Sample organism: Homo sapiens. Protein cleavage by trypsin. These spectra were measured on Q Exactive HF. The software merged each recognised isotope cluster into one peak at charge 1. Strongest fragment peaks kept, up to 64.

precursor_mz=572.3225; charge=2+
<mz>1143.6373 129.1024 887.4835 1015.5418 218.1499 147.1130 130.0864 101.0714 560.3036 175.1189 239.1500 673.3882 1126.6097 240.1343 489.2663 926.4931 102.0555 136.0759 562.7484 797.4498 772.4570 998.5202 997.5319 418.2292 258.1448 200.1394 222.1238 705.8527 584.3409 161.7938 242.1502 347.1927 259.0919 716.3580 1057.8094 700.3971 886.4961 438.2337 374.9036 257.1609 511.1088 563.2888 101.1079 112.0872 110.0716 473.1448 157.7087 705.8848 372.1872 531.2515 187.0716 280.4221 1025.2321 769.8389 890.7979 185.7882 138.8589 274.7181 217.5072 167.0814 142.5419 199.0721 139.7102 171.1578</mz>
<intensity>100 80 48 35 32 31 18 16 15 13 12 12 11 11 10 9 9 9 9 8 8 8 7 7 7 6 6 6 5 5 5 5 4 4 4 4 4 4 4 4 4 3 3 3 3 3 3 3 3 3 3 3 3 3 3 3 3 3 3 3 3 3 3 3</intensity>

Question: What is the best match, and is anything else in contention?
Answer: KEDAKKPEAK
Certainty: 0.99

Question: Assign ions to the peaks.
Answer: 101.1079 (a1); 102.0555 (imm. E); 129.1024 (y1-H2O); 130.0864 (y1-NH3); 147.1130 (y1); 200.1394 (y2-H2O); 218.1499 (y2); 240.1343 (b2-H2O); 258.1448 (b2); 347.1927 (y3); 700.3971 (b6); 797.4498 (b7); 886.4961 (y8); 926.4931 (b8); 997.5319 (b9); 998.5202 (y9-NH3); 1015.5418 (y9); 1143.6373 (p)